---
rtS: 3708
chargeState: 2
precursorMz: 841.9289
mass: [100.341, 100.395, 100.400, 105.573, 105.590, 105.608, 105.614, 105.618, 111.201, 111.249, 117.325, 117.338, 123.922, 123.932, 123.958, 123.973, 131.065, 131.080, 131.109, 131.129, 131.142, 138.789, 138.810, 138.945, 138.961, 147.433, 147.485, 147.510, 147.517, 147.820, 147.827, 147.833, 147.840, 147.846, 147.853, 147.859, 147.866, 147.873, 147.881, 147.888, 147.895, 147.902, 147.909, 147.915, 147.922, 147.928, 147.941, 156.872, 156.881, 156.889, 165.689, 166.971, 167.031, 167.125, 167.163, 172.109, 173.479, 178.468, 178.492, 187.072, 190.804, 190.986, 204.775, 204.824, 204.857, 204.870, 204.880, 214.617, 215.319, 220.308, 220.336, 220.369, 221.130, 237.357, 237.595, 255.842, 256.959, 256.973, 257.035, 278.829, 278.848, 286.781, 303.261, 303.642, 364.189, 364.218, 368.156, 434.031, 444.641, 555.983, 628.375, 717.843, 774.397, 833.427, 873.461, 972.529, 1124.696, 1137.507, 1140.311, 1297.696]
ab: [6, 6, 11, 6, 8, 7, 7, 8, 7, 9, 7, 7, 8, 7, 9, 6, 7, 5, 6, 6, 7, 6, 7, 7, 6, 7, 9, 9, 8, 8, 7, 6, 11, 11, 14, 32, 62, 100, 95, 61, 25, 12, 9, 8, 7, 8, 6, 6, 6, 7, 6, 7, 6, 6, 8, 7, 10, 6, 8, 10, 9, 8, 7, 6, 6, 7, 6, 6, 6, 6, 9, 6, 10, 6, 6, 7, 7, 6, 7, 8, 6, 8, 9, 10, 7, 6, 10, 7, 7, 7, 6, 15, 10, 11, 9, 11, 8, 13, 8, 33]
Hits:
1) QAGEPEVVVWGTGTPR 90%
Modifications: none | Molecular formula: C74H115N21O24 | Theoretical neutral mass: 1681.8424 Da | From protein: GDP-L-fucose synthase (wcaG, Q72FX3) | Protein positions: 194-209 | Residues the ladder does not order: Q1-E4, P5-V7, W10-R16
Assigned peaks: 172.109: a2; 368.156: b4-H2O; 774.397: y7; 833.427: prec-NH3++; 873.461: y8; 972.529: y9; 1297.696: y12

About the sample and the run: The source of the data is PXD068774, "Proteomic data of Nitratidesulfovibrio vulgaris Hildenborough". Sample origin: Nitratidesulfovibrio vulgaris str. Hildenborough. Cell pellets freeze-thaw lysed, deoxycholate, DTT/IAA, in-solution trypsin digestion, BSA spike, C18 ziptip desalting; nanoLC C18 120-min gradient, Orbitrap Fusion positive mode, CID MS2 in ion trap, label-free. Peptides were generated by digestion with trypsin. Run on Orbitrap Fusion, fragmented with HCD.